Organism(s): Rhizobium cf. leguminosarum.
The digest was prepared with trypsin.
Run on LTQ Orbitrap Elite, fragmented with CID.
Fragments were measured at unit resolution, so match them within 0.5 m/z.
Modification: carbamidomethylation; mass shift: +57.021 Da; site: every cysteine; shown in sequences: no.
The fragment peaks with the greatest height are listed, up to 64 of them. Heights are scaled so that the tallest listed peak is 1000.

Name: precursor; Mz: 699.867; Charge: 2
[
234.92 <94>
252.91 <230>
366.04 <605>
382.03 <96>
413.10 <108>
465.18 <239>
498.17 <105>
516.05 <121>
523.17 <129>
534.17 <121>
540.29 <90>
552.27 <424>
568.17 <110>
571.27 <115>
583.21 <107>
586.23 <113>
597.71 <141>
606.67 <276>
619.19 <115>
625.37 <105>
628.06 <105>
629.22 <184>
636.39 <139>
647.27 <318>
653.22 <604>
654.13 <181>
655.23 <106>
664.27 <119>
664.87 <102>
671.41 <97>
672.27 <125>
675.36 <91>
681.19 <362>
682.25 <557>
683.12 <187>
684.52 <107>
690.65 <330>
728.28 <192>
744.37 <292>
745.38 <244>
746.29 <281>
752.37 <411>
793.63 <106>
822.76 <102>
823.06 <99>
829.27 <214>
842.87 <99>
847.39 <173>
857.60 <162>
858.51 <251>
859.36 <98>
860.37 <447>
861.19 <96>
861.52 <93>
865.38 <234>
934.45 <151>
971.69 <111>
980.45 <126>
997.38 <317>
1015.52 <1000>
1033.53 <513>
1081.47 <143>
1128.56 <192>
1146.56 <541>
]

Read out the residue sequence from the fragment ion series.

Precursor m/z = 699.867, charge = 2+, neutral mass = 1397.719 Da.

y ions, from the C-terminus, starting at water plus a proton (19.018):
y2 252.91: +233.89 = possibly A + Y, or F + S, or H + P, or M(+15.99) + S (order not shown)
y3 366.04: +113.13 = L/I
y4 465.18: +99.14 = V
y5 552.27: +87.09 = S
y6 653.22: +100.95 = T
y7 752.37: +99.15 = V
y8 865.38: +113.01 = L/I
y9 980.45: +115.07 = D
y10 1081.47: +101.02 = T
Between the last y ion and the whole peptide (MH+): 317.26 = possibly M + W (order not shown)

b ions read from the N-terminal end; the starting point is a proton (1.007):
b ion 534.17: +533.16 = an unassigned stretch
b ion 647.27: +113.10 = L/I
b ion 746.29: +99.02 = V
b ion 847.39: +101.10 = T
b ion 934.45: +87.06 = S
b ion 1033.53: +99.08 = V
b ion 1146.56: +113.03 = L/I
Spacing between the final b ion and MH+ minus water: 234.16 = possibly A + Y, or F + S, or H + P, or M(+15.99) + S (order not shown)

Result: [gap 317.26]TDLVTSVL[gap 233.89], incomplete where a mass is shown. L stands for leucine or isoleucine, which have the same mass.

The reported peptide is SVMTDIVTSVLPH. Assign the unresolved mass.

317.26 = SVM (calculated 317.141)
233.89 = PH (calculated 234.112)
Its calculated mass is 1397.722 Da, and the precursor gives 1397.719.

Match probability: 99%
Explained peaks: y2 at 252.91, y3 at 366.04, y4 at 465.18, b5-H2O at 516.05, b5 at 534.17, y5 at 552.27, a6 at 619.19, b6-H2O at 629.22, b6 at 647.27, y6 at 653.22, y6 M+1 at 654.13, precursor-H2O++ at 690.65, b7-H2O at 728.28, b7 at 746.29, y7 at 752.37, b8-H2O at 829.27, b8 at 847.39, y8 at 865.38, b9 at 934.45, y9 at 980.45, b10-H2O at 1015.52, b10 at 1033.53, y10 at 1081.47, b11-H2O at 1128.56, b11 at 1146.56